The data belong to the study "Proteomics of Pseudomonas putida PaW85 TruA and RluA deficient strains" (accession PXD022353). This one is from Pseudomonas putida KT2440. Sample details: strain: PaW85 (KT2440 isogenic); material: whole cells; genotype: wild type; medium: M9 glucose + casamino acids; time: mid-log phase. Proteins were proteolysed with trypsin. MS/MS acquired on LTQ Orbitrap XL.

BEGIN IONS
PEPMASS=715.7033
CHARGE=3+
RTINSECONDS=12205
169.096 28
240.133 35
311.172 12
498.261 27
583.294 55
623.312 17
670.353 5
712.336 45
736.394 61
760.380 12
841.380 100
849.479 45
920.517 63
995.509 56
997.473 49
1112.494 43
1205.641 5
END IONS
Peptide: VIHSADLIALDGVEEGGFFR - high, 99%
Modified residues: none | Elemental formula: C97H149N25O30 | Precursor error: -1.0 ppm | Matched intensity: 73% | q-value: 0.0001 | Protein's organism: Pseudomonas putida | Neutral mass: 2144.088 Da | Order taken from the database: V1-D6, G16-R20
Peak identities:
mz,ion
583.294,y5
623.312,b6
712.336,y6
736.394,b7
841.380,y7
849.479,b8
920.517,b9
997.473,y9
1112.494,y10
1205.641,b12